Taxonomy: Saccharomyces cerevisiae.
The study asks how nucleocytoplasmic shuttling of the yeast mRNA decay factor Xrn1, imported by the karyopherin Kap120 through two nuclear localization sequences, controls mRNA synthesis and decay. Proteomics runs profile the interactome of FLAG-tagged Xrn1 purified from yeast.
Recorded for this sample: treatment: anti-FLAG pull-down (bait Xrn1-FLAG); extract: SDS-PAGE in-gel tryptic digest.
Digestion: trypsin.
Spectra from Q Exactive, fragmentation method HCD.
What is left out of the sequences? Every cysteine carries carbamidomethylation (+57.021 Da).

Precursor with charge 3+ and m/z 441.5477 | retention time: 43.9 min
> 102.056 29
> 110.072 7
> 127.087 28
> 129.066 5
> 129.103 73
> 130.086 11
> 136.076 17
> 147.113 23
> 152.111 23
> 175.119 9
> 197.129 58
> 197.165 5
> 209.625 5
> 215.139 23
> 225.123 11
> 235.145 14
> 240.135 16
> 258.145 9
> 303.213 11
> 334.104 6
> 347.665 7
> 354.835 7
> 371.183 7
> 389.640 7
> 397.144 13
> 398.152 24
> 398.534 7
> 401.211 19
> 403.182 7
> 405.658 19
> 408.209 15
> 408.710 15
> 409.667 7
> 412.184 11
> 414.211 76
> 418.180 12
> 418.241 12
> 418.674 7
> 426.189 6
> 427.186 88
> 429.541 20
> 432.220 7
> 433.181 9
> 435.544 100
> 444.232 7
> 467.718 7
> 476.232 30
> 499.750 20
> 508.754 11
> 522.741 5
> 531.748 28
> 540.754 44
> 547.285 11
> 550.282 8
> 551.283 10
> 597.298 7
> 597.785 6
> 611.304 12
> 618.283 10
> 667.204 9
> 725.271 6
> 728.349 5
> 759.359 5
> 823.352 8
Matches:
- ELEKEM[Oxidation]EDRK - secure, 99%
Modified residues: oxidation on M6
Molecular formula: C53H91N15O22S
Backbone bonds with an ion: 9 of 9
Protein match: Bud site selection protein 22 (BUD22, Q04347)
Order taken from the database: none
Fragment annotation:
102.056 → a1
129.103 → y1-H2O
130.086 → y1-NH3
147.113 → y1
152.111 → y2²⁺
209.625 → y3²⁺
215.139 → a2
225.123 → b2-H2O
303.213 → y2
347.665 → y5²⁺
398.534 → y9³⁺
401.211 → y3-NH3
403.182 → y6-H2O²⁺
412.184 → y6²⁺
418.241 → y3
435.544 → prec-H2O³⁺
444.232 → y7-CH4SO²⁺
467.718 → y7-NH3²⁺
476.232 → y7²⁺
508.754 → y8-CH4SO²⁺
531.748 → y8-H2O²⁺
540.754 → y8²⁺
547.285 → y4
597.298 → y9²⁺
611.304 → b5-H2O
759.359 → y6-CH4SO